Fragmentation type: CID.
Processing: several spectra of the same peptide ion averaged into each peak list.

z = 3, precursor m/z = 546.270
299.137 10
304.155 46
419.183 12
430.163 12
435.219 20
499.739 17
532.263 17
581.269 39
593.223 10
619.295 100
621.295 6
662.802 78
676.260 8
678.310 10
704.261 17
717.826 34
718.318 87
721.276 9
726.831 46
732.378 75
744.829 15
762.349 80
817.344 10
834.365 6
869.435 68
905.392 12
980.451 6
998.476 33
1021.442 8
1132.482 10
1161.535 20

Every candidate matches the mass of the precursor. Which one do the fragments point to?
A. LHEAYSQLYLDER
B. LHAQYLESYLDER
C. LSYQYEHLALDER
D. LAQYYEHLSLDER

Which one? D, LAQYYEHLSLDER. b and y ions matched to peaks: 4 for A, 4 for B, 4 for C and 15 for D.

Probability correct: 0.99
Ion assignments: y2 +ER = 304.16, y3 +D = 419.18, y4 +L = 532.26, y5 +S = 619.30, y6 +L = 732.38, y7 +H = 869.44, y7²⁺ = 435.22, y8 +E = 998.48, y8²⁺ = 499.74, y9 +Y = 1161.54, y9²⁺ = 581.27, y10²⁺ +Y = 662.80, y11²⁺ +Q = 726.83, y12²⁺ +A = 762.35, b7 = 905.39, y11-H2O²⁺ = 717.83, y11-NH3²⁺ = 718.32, b5-H2O = 621.30, internal YEH = 430.16, internal YYEH = 593.22